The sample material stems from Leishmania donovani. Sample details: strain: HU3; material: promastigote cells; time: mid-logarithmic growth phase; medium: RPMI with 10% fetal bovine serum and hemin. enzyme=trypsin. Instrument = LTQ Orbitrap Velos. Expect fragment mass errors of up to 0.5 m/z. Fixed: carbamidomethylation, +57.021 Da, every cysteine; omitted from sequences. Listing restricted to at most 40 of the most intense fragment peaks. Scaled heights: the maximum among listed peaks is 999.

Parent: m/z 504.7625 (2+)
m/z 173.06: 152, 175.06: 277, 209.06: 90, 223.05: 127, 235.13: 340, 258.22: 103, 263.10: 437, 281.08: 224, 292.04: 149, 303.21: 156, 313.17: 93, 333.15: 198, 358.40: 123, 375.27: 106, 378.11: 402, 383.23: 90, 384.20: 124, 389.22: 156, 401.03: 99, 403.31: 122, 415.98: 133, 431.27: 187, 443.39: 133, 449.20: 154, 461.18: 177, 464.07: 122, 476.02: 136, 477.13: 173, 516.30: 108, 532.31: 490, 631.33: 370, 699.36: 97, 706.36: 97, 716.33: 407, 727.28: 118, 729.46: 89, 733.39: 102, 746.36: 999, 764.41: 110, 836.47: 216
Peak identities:
  175.06 y1+ +R
  303.21 y2+ +Q
  431.27 y3+ +Q
  532.31 y4+ +T
  631.33 y5+ +V
  746.36 y6+ +D
  263.10 b2+ +VY
  378.11 b3+ +D
  477.13 b4+ +V
  706.36 b6+ +TQ
  235.13 a2+
  449.20 a4+
Putative IDs: {"VYDVTQQR": 0.99}
PTMs: none; Molecular formula: C43H69N13O15; Precursor error: +6.8 ppm; Bond coverage: 6 of 7; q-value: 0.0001; Neutral mass: 1007.510 Da